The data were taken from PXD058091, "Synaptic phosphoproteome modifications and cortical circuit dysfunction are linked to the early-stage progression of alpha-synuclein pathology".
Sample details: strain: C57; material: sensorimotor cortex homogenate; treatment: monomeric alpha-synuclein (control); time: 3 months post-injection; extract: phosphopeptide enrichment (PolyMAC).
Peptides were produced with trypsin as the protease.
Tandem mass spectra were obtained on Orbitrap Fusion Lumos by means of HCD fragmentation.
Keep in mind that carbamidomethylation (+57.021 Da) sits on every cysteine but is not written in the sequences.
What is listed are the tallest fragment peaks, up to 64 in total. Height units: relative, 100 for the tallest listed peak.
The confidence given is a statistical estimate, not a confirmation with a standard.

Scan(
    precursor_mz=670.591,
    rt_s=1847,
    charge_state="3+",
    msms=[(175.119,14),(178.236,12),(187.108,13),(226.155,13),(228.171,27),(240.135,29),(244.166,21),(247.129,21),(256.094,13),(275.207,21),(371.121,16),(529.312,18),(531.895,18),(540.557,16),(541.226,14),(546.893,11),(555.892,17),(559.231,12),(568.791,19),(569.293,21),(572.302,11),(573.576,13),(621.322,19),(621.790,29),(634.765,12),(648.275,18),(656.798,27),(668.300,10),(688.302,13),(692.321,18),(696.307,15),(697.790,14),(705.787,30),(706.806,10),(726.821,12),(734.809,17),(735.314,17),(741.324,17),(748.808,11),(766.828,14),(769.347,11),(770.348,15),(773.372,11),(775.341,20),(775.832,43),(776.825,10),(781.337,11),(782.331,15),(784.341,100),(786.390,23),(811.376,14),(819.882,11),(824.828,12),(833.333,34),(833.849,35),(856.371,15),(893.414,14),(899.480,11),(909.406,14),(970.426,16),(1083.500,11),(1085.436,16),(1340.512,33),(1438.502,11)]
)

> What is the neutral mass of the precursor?
2008.751 Da, the result of (m/z minus 1.00728) times 3.

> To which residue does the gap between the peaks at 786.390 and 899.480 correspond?
The step is 113.090; leucine or isoleucine (L/I) has residue mass 113.084 and matches it.

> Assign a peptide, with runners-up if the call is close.
VKGSNYHLS[Phospho]DNDAS[Phospho]DVE (prob. 0.99)

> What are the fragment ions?
b2 228.171; y2 247.129; b11^2 648.275; b12-98^2 656.798; b13-98^2 692.321; b12^2 705.787; b7 786.390; b15-98^2 833.333; b8 899.480

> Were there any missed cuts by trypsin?
1 missed, following K2.

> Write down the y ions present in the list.
y2.

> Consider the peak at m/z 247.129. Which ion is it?
That peak, m/z 247.129, is y2: the last 2 residues (VE), charge 1+.

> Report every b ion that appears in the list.
b2, b7, b8, b11 and b12.